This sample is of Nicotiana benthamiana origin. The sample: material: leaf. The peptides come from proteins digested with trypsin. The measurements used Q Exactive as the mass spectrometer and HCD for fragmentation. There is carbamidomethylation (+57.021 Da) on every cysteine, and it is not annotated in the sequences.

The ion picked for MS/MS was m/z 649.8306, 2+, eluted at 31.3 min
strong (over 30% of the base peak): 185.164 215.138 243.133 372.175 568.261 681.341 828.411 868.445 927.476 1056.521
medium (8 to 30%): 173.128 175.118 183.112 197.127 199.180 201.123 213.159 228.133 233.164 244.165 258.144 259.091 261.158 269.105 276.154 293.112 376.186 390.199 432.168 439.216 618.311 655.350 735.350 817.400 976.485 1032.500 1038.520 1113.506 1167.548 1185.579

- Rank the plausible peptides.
  * LEEVFLEYEK (0.99)

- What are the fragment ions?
  215.14 a2
243.13 b2
828.41 y6
1056.52 y8
927.48 y7
372.18 b3
568.26 y4
681.34 y5
439.22 y3
276.15 y2
258.14 y2-H2O
618.31 b5
390.20 int FLE
233.16 int FL-CO
376.19 int EVF
1038.52 y8-H2O
293.11 int EY
1167.55 y9-H2O
259.09 int EE
261.16 int FL

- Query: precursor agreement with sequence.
  Taking 649.8294 as the calculated m/z, the error equals +1.9 ppm.

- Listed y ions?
  y2, y3, y4, y5, y6, y7 and y8.

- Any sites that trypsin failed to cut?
  No, none.